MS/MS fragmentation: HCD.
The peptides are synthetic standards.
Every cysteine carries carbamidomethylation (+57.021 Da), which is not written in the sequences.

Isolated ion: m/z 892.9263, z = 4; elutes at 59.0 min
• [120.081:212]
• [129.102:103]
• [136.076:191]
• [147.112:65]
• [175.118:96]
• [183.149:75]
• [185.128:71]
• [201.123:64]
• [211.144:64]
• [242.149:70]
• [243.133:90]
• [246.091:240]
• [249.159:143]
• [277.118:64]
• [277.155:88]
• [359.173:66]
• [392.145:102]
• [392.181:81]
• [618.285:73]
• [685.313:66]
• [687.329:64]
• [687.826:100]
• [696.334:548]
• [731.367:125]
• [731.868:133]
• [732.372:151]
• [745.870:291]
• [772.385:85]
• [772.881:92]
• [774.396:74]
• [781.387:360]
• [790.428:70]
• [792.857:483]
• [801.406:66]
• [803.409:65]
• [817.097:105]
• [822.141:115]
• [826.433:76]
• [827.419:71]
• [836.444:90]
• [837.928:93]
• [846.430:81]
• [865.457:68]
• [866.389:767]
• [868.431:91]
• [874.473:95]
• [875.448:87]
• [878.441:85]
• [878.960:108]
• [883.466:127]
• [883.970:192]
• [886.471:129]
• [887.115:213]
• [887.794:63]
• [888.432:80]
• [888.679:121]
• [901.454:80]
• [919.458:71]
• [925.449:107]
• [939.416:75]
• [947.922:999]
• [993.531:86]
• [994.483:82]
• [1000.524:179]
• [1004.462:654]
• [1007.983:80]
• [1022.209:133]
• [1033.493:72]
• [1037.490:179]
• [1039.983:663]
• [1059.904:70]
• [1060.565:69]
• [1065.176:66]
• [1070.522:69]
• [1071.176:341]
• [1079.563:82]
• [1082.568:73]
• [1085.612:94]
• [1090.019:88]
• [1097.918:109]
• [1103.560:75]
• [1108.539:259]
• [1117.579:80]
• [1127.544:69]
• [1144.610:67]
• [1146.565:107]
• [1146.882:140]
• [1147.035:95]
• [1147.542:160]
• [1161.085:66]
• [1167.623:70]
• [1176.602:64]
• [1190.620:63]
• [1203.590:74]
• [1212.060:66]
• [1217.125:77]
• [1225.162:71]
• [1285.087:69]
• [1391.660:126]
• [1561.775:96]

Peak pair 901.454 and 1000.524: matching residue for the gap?
Difference 99.070, in line with valine (V) (residue mass 99.068).

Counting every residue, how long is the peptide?
Peptide length = 30 residues.

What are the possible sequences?
MNLTEGRVVFEDVAIYFSQEEWGHLDEAQR
Confidence: secure

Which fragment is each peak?
immonium F 120.081, immonium Y 136.076, y1 175.118, int. AI 185.128, b2 246.091, int. IY-CO 249.159, int. FE 277.118, int. IY 277.155, b3 359.173, int. FED 392.145, y5 618.285, y11^2 685.313, b12-H2O^2 687.329, b12-NH3^2 687.826, b12^2 696.334, y6 731.367, b13^2 745.870, b14-H2O^2 772.385, b14-NH3^2 772.881, b14^2 781.387, y13^2 792.857, b15^2 837.928, y14^2 866.389, y7 868.431, parent-H2O^4 888.432, parent-NH3^4 888.679, b8 901.454, b16^2 919.458, y8 925.449, y15-NH3^2 939.416, y15^2 947.922, b9 1000.524, y16^2 1004.462, y17^2 1039.983, y28^3 1108.539, y29^3 1146.565, y19^2 1147.035, y19^2 iso1 1147.542, y21^2 1285.087, b12 1391.660, b14 1561.775

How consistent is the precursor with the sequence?
Expected m/z 892.9255; deviation +0.9 ppm.

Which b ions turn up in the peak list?
b2, b3, b8, b9, b12, b13, b14, b15 and b16.

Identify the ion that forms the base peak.
m/z 947.922 = y15^2; the last 15 residues (YFSQEEWGHLDEAQR), charge 2+.

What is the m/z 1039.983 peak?
The peak at m/z 1039.983 is y17^2: the last 17 residues (AIYFSQEEWGHLDEAQR), charge 2+.